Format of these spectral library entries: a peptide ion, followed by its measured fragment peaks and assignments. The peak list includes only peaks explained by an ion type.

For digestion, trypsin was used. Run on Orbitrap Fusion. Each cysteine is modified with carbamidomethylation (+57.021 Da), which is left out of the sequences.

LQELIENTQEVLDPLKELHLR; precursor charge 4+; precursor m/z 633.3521
> 175.119 14 "y1";
> 201.123 11 "EV-CO internal";
> 215.139 22 "EL-CO internal";
> 225.123 26 "b2-NH3";
> 229.118 14 "EV internal";
> 230.113 12 "TQ internal";
> 242.150 49 "b2";
> 243.134 36 "EL internal";
> 258.108 15 "QE internal";
> 371.192 52 "b3";
> 439.252 10 "LDPL internal";
> 484.276 33 "b4";
> 503.313 100 "y8 2+";
> 538.343 19 "y4";
> 560.827 14 "y9 2+";
> 597.359 12 "b5";
> 666.904 33 "y11 2+";
> 722.422 17 "y12-H2O 2+";
> 731.425 64 "y12 2+";
> 786.944 33 "y13-NH3 2+";
> 787.443 37 "y13-NH3 2+ 13C";
> 795.487 29 "y6";
> 903.001 11 "y15 2+";
> 903.498 17 "y15 2+ 13C";
> 959.012 30 "y16-NH3 2+";
> 1005.619 69 "y8";
> 1120.645 18 "y9";
> 1233.725 15 "y10"
Estimated confidence: 99%

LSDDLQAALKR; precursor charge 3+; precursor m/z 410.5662
> 173.128 21 "a2";
> 175.071 15 "SD-CO internal";
> 175.119 62 "y1";
> 201.123 35 "b2";
> 203.066 32 "SD internal";
> 229.117 11 "DL internal";
> 271.176 8 "y5-NH3 2+";
> 303.214 12 "y2";
> 318.093 69 "SDD internal";
> 335.206 13 "y6-NH3 2+";
> 344.145 9 "DDL internal";
> 400.259 10 "y7 2+";
> 416.298 17 "y3";
> 487.335 36 "y4";
> 558.372 100 "y5";
> 558.802 13 "y10 2+";
> 669.402 31 "y6-NH3";
> 686.430 77 "y6";
> 799.515 14 "y7";
> 914.543 11 "y8"
Estimated confidence: 99%